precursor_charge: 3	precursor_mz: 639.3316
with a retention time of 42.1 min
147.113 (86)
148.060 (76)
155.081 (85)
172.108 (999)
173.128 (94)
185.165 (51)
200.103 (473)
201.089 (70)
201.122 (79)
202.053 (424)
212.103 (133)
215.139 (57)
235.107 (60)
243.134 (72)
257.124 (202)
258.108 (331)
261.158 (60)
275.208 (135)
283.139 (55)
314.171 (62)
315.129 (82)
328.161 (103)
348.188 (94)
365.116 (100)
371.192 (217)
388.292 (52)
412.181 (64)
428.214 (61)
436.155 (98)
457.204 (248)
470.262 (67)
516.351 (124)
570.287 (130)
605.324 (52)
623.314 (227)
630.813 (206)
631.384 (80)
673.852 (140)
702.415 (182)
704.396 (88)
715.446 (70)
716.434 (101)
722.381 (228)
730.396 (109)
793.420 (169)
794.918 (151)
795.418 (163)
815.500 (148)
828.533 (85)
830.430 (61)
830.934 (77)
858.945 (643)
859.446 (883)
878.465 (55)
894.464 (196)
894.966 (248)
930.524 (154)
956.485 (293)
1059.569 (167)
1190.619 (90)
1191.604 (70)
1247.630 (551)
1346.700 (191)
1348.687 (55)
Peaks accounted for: {"y1 +K": 147.113, "y2 +K": 275.208, "y3 +I": 388.292, "y4 +Q": 516.351, "y5 +D": 631.384, "y6 +A": 702.415, "y7 +L": 815.500, "y8 +D": 930.524, "y9 +E": 1059.569, "y10 +M": 1190.619, "y11 +G": 1247.630, "y12 +V": 1346.700, "y12^2": 673.852, "y13^2 +L": 730.396, "y14^2 +E": 794.918, "y15^2 +A": 830.430, "y16^2 +G": 858.945, "y17^2 +A": 894.464, "b2 +(+57.02)-AA": 200.103, "b3 +G": 257.124, "b4 +A": 328.161, "b5 +E": 457.204, "b6 +L": 570.287, "a2": 172.108, "int. AE": 201.089, "int. EL-28": 215.139, "int. EL": 243.134, "int. GAE": 258.108, "int. AEL": 314.171, "int. ADQ": 315.129, "int. GAEL": 371.192, "int. LADQ": 428.214, "y14^2 isotope": 795.418, "y15^2 isotope": 830.934, "y16^2 isotope": 859.446, "y17^2 isotope": 894.966}
Possible sequences:
1. (+57.02)-AAGAELVGMEDLADQIKK: probable
Calculated monoisotopic mass: 1914.9721 Da
Mass error: +0.5 ppm
Matched intensity: 70%
Bond coverage: 17 of 17
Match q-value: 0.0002

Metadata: Sample details: method: data-dependent acquisition. The digesting enzyme was trypsin. Fragmentation type: HCD.